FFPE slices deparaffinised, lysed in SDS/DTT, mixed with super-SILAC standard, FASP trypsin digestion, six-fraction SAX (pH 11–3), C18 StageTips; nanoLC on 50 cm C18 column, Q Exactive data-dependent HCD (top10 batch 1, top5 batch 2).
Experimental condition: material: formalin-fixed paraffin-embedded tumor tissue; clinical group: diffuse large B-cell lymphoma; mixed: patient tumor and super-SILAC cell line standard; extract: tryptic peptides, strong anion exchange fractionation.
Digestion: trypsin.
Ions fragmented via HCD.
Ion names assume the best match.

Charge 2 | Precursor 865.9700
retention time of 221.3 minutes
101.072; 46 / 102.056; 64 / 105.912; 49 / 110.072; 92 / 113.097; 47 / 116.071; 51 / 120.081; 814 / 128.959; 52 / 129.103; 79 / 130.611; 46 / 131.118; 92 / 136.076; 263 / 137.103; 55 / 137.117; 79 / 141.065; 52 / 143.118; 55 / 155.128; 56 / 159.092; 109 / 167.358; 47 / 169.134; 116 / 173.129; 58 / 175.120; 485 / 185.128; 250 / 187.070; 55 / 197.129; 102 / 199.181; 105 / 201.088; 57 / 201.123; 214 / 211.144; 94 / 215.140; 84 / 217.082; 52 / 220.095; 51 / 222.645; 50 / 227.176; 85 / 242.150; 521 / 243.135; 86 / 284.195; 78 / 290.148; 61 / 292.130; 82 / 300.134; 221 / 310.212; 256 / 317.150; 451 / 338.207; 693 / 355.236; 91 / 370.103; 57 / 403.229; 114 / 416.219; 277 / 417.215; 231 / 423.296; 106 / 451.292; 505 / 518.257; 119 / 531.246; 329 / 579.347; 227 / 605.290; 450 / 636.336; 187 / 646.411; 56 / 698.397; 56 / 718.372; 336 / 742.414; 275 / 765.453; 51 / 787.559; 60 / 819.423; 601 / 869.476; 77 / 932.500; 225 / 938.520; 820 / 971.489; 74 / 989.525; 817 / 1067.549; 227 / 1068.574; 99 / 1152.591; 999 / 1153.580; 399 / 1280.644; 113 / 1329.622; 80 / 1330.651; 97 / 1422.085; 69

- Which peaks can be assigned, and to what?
  1152.59: y10, 989.53: y9, 338.21: b3, 819.42: y7, 242.15: LQ internal, 451.29: b4, 175.12: y1, 605.29: y5, 718.37: y6, 742.41: b6, 136.08: imm(Y), 310.21: a3, 579.35: b5, 932.50: y8, 201.12: LS internal, 518.26: y4, 403.23: y3, 1280.64: y11, 423.30: a4, 199.18: LI-CO internal, 197.13: a2, 355.24: ILQ internal, 227.18: LI internal, 215.14: LT internal, 292.13: QY internal, 290.15: y2, 173.13: LS-CO internal, 101.07: imm(Q)

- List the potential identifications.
  1. (-17.03)-QLILQYGLTLSDLDR (confident)